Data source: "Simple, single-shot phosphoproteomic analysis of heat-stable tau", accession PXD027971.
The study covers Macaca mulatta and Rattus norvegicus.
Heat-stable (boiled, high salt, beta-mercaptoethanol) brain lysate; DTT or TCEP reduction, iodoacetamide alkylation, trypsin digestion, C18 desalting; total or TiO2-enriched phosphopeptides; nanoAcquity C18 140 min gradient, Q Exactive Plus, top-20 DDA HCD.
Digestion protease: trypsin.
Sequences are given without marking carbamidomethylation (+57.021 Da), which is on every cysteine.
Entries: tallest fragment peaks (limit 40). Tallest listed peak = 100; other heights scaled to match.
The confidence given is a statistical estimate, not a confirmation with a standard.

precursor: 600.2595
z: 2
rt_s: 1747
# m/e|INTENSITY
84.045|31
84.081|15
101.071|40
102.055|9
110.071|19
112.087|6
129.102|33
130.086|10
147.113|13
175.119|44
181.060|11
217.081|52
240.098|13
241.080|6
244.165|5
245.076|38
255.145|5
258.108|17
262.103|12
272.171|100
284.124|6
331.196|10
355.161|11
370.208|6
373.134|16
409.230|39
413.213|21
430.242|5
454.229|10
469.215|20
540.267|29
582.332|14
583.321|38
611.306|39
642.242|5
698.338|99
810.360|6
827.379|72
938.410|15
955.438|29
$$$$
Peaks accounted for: 175.12: y1, 272.17: y2, 409.23: y3, 540.27: y4, 611.31: y5, 698.34: y6, 827.38: y7, 955.44: y8, 245.08: b2, 373.13: b3, 255.15: y2-17, 810.36: y7-17, 938.41: y8-17, 469.22: y8-18^2, 217.08: a2, 240.10: int(EQ-18), 258.11: int(EQ), 84.05: immonium E-18, 101.07: immonium Q, 102.06: immonium E, 110.07: immonium H, 112.09: immonium R-17
Leading candidate: DEQESAMHPR
Certainty: 0.99
Lower-ranked matches: none close
Modifications: none
Chemical formula: C47H74N16O19S
Mass error: +0.6 ppm
Explained intensity: 76%
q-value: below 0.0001
Measured neutral mass: 1198.504 Da